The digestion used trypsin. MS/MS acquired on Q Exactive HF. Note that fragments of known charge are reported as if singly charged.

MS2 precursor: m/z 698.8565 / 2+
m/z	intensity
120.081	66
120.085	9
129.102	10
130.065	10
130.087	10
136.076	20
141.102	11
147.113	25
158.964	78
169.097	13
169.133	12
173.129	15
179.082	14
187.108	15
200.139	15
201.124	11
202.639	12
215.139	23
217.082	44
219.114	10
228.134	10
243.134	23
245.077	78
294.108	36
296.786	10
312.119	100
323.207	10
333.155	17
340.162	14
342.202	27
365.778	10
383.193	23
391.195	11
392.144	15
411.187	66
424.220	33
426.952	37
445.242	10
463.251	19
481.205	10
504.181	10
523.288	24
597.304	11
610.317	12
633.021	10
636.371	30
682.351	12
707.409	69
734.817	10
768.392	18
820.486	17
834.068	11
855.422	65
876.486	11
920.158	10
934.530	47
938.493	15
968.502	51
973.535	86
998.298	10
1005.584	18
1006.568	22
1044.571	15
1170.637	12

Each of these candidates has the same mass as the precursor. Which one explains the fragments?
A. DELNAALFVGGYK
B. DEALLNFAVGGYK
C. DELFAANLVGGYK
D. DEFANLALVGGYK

Option D, DEFANLALVGGYK. Tally of matched b and y ions: 4 for A, 6 for B, 5 for C and 9 for D.

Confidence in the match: very strong
Identified fragments: 120.08 (Imm-F) | 129.10 (y1-H2O+) | 130.09 (y1-NH3+) | 136.08 (Imm-Y) | 147.11 (y1+) | 217.08 (a2+) | 245.08 (b2+) | 333.16 (internal-FAN) | 392.14 (b3+) | 424.22 (y4+) | 523.29 (y5+) | 636.37 (y6+) | 707.41 (y7+) | 820.49 (y8+) | 934.53 (y9+)